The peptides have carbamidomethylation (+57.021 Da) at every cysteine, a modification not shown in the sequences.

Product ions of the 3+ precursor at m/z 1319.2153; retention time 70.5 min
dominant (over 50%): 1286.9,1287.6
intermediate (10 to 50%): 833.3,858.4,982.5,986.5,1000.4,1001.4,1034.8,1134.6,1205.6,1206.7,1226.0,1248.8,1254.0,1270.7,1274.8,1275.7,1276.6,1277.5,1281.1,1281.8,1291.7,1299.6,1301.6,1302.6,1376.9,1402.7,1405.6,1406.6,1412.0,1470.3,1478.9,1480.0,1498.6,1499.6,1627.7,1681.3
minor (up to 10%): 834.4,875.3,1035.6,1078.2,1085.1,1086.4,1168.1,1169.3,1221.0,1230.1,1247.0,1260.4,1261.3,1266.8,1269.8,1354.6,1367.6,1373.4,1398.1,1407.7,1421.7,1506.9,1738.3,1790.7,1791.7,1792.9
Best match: APSPEPPTEEVAAETNS[+79.9663]TPDDLEAQDALS[+79.9663]PETTEEK (confidence 0.45); else APSPEPPTEEVAAETNST[+79.9663]PDDLEAQDALS[+79.9663]PETTEEK (confidence 0.25); else APSPEPPTEEVAAET[+79.9663]NSTPDDLEAQDALS[+79.9663]PETTEEK (confidence 0.15)
These differ only in where the modification sits.
Species: Mus musculus
Neutral mass: 3954.624 Da
Ions assigned for the first candidate: 833.3 y7, 1000.4 y8, 1299.6 y11, 1498.6 y13, 1627.7 y14, 1034.8 y18 2+, 1085.1 y19 2+, 1134.6 b11, 1205.6 b12, 1276.6 b13, 1405.6 b14, 1506.9 b15, 1478.9 b28 2+, 1291.7 y23-H3PO4 2+, 1402.7 y25-H2O 2+, 1412.0 y25 2+ or y26-H3PO4 2+, 1286.9 precursor-H3PO4 3+, 834.4 y7 isotope, 1001.4 y8 isotope, 1206.7 b12 isotope, 1277.5 b13 isotope, 1499.6 y13 isotope

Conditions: Species: Mus musculus. Digestion was done with trypsin. Run on LTQ Orbitrap Elite, fragmented with CID. Fragment tolerance: 0.5 m/z.